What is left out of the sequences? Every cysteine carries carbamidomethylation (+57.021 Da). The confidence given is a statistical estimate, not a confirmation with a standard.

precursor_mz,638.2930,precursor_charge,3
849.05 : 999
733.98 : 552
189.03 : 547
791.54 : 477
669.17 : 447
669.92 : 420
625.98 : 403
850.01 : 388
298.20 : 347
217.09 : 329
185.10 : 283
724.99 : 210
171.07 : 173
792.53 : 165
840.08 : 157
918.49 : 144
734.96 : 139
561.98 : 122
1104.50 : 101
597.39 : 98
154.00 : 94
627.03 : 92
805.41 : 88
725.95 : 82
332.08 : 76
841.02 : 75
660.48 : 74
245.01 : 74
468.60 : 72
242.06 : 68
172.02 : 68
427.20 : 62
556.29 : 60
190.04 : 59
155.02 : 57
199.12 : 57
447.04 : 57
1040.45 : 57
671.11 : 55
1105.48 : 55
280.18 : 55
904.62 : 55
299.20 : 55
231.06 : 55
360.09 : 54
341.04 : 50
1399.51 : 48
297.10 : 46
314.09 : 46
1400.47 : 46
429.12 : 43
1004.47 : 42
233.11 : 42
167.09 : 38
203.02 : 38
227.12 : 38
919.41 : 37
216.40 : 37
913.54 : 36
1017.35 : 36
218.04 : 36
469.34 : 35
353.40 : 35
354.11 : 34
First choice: SEDDESGAGELTR(+10)EELR(+10)
Assignment confidence: very strong
Molecular formula: C62[13C]12H121N15[15N]8O35 | Error: +0.6 ppm | Explained intensity: 67% | Bonds covered: 12 of 16 | Protein: DNA replication licensing factor MCM7 (MCM7, P33993) | Protein's organism: Homo sapiens | Neutral mass: 1911.857 Da | Order not shown by the fragments: G9-R13
Marked peaks: y1-H2O+ at 167.09, y1+ at 185.10, a2+ at 189.03, b2-H2O+ at 199.12, b2+ at 217.09, y2-H2O+ at 280.18, y2+ at 298.20, b3-H2O+ at 314.09, b3+ at 332.08, y3+ at 427.20, b4-H2O+ at 429.12, b4+ at 447.04, y4+ at 556.29, y9++ at 561.98, y10++ at 597.39, y11++ at 625.98, y12-H2O++ at 660.48, y12++ at 669.17, y13-H2O++ at 724.99, y13++ at 733.98, y14++ at 791.54, y6-H2O+ at 805.41, y15-H2O++ at 840.08, y15++ at 849.05, y16++ at 913.54, y7-H2O+ at 918.49, y7-H2O+ iso1 at 919.41, y9-H2O+ at 1104.50, y9-H2O+ iso1 at 1105.48

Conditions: This one is from Homo sapiens. Spectra from Orbitrap Fusion. Fragment m/z values are accurate only to about 0.5.